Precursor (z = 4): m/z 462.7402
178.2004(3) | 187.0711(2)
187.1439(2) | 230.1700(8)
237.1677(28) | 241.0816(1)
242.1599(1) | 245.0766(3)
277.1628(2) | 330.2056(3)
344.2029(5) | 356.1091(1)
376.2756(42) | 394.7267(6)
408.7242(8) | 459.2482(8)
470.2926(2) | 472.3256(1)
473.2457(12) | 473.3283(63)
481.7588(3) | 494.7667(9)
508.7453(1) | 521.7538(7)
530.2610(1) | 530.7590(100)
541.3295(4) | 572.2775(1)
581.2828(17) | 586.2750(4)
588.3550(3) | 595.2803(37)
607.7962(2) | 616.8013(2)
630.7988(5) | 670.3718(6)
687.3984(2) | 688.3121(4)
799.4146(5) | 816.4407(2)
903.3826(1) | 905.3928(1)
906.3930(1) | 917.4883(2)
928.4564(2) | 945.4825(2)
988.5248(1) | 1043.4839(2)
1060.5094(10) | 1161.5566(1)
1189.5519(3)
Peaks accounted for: 187.07 (AD internal); 230.17 (whole tag); 237.17 (y2++); 245.08 (ED internal); 344.20 (b4++); 376.28 (y1); 408.72 (b5++); 470.29 (b2-NH3); 473.25 (b6++); 473.33 (y2); 521.75 (b7-H2O++); 530.76 (b7++); 541.33 (b3-NH3); 572.28 (y8-H2O++); 581.28 (y8++); 586.28 (b8-H2O++); 588.36 (y3); 595.28 (b8++); 630.80 (b9++); 670.37 (b4-NH3); 687.40 (b4); 688.31 (b10++); 799.41 (b5-NH3); 816.44 (b5); 917.49 (a6); 928.46 (b6-NH3); 945.48 (b6); 1043.48 (b7-NH3); 1060.51 (b7); 1161.56 (y8); 1189.55 (b8)
Peptide candidates:
#1 [TMT6plex]-RTAEEEDEADPK[TMT6plex], very strong
Formula: C71[13C]8H128N18[15N]2O30; Monoisotopic mass: 1846.9314 Da; Matched intensity: 88%; Cleavages seen: 8 of 11; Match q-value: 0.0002; From protein: Parathymosin (Ptms, Q9D0J8); Residues the ladder does not order: R1-E4

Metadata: The sample was sourced from Mus musculus. enzyme=trypsin. Measured on Orbitrap Fusion Lumos (HCD).